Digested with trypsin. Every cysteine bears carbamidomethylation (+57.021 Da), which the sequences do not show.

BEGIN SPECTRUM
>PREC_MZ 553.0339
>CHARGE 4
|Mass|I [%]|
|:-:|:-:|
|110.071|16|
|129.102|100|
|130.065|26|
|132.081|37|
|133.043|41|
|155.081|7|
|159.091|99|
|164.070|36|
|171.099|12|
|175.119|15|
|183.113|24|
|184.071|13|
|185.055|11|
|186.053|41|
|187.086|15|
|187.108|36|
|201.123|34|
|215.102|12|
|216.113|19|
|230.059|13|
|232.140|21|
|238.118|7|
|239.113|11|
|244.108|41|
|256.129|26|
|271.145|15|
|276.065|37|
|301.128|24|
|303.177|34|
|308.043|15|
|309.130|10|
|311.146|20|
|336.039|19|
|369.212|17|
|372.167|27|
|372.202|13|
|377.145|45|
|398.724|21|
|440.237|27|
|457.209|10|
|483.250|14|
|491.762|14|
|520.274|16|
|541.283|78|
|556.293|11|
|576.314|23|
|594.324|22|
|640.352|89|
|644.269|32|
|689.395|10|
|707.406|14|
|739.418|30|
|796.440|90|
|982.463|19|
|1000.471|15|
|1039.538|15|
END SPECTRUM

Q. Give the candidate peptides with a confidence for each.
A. EVKPGTLCDVAGWGVVTHAGR (0.99)

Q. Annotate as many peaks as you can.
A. immonium H = 110.071, immonium C(cam) = 133.043, int. PG = 155.081, immonium W = 159.091, y1 = 175.119, int. DV-CO = 187.108, a2 = 201.123, int. DV = 215.102, int. GW-CO = 216.113, y2 = 232.140, int. PGT-H2O = 238.118, int. TH = 239.113, int. GW = 244.108, int. PGT = 256.129, y5^2 = 271.145, int. CD = 276.065, int. GWG = 301.128, y3 = 303.177, int. PGTL = 369.212, int. AGWG = 372.167, y8^2 = 398.724, y4 = 440.237, y9-NH3^2 = 483.250, y9^2 = 491.762, y10^2 = 520.274, y5 = 541.283, b6-H2O = 594.324, y6 = 640.352, int. PGTLCD = 644.269, b7-H2O = 707.406, y7 = 739.418, y8 = 796.440, b9-H2O = 982.463, b9 = 1000.471, y10 = 1039.538

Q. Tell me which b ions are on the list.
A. b9.

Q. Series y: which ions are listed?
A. y1, y2, y3, y4, y5, y6, y7, y8, y9 and y10.

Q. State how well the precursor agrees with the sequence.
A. The expected m/z is 553.0350, making the error -2.0 ppm.